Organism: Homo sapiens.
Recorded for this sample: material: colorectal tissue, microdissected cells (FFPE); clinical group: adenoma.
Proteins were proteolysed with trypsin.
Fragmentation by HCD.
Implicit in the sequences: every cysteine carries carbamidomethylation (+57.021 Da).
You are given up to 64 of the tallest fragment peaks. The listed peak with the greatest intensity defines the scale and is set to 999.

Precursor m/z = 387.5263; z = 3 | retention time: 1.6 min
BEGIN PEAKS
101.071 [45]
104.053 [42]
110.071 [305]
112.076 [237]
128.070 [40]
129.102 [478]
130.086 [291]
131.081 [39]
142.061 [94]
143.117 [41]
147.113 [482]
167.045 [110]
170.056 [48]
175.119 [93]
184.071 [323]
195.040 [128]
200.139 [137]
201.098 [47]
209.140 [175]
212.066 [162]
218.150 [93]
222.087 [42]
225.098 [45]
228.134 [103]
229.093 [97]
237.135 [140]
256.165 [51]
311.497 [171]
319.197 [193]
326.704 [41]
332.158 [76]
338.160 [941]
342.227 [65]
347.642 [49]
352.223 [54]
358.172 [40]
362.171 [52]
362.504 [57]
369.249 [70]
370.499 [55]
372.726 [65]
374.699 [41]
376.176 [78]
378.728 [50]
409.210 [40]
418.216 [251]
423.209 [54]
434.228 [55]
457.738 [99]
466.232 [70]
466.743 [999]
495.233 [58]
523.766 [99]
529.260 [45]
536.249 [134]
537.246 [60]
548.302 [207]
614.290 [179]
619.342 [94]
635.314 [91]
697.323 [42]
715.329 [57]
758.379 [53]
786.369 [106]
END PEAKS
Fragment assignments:
y1 +K 147.113
y2 +A 218.150
y3 +T 319.197
y4 +D 434.228
y7^2 +RGT 374.699
y8^2 +S 418.216
y9^2 +P 466.743
y9^3 311.497
y10^2 +N 523.766
b2 +NN 229.093
y1-H2O 129.102
y1-NH3 130.086
y2-H2O 200.139
y8-H2O^2 409.210
y9-H2O^2 457.738
b2-NH3 212.066
a2 201.098
internal PSRGTD 614.290
Match: NNPSRGTDTAK - high, 99%
Modified residues: none
Elemental formula: C45H77N17O19
Monoisotopic mass: 1159.5582 Da
Error: -0.9 ppm
Explained intensity: 45%
Bond coverage: 8 of 10
Protein's organism: Homo sapiens
Stretches of unproven order: R5-T7